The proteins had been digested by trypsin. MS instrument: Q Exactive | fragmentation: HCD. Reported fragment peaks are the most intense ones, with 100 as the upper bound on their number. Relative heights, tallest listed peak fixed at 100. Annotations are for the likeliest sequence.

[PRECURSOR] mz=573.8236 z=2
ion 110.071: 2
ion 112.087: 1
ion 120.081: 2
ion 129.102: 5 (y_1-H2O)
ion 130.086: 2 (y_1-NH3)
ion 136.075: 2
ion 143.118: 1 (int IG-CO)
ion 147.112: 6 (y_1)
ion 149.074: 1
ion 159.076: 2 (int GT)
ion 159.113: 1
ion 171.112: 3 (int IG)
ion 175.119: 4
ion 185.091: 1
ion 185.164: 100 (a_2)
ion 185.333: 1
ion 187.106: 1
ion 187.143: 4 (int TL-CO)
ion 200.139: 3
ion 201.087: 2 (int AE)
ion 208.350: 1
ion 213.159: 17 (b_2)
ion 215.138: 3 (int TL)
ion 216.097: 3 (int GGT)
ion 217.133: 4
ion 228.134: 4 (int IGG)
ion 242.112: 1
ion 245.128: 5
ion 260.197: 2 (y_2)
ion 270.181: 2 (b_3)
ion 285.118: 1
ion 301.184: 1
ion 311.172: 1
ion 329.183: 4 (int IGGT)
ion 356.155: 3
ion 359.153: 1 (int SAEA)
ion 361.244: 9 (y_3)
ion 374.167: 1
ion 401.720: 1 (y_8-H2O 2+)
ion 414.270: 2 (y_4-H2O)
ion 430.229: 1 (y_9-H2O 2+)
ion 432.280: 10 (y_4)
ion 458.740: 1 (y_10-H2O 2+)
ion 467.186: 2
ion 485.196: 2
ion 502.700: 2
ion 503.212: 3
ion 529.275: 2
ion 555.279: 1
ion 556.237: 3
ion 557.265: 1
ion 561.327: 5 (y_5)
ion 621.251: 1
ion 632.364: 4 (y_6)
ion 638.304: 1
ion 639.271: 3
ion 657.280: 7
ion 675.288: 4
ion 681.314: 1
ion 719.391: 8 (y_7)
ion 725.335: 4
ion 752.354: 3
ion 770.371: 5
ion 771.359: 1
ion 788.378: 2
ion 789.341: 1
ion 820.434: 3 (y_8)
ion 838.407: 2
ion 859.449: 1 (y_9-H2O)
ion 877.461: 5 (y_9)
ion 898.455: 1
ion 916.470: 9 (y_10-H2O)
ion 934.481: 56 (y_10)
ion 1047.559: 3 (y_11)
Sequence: VIGGTSAEATLK
Confidence: 99%
Lower-ranked matches: nothing close
Precursor error: +3.0 ppm
Share of listed intensity explained: 75%
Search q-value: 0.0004
Precursor neutral mass: 1145.633 Da
Cleavage: one end was not made by the enzyme